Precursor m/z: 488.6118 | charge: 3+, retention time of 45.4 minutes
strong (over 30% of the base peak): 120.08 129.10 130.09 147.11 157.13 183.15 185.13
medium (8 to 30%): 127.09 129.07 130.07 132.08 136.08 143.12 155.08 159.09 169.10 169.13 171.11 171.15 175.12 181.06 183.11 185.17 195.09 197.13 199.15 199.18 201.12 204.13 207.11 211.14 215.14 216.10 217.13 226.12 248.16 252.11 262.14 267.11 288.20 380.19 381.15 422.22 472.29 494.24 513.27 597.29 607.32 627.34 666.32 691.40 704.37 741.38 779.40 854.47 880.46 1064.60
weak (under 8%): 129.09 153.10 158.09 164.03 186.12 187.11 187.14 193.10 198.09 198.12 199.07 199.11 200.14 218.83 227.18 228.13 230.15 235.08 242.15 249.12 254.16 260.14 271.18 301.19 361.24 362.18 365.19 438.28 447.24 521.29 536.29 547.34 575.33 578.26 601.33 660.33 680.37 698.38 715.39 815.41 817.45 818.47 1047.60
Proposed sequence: ALSQPLLNHEITK
Conf.: firm, 99%
Formula: C65H110N18O20; Theoretical neutral mass: 1462.8144 Da; Explained intensity: 34%; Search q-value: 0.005; Protein match: Methionine--tRNA ligase (metG, B4ESY6); Residues: 514-526; Protein's organism: Proteus mirabilis; Cleavage: one end was not made by the enzyme; Order not shown by the fragments: A1-L2, S3-Q4, P5-L6, H9-E10
Assigned peaks: y1 147.11, y2 248.16, y3 361.24, y5 627.34, y6 741.38, y7 854.47, y9 1064.60, b2 185.13, y1-H2O 129.10, y1-NH3 130.09, y2-H2O 230.15, y4-H2O 472.29, y9-NH3 1047.60, a2 157.13, internal HEI-H2O 362.18, internal LNH 365.19, internal HEI 380.19, internal NHE 381.15, internal LNHE 494.24, internal PLLNHE 704.37

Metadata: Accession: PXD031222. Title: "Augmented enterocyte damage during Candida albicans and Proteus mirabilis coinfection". The study covers Candida albicans and Proteus mirabilis HI4320. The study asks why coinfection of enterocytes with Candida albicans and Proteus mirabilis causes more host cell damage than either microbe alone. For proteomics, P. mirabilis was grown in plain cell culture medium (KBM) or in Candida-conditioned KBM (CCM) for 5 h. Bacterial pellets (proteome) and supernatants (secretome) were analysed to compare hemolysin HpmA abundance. The sample: strain: HI4320; medium: KBM cell culture medium; treatment: none (unconditioned medium); time: 5 h. The proteins had been digested by trypsin. Spectra were acquired on Q Exactive HF.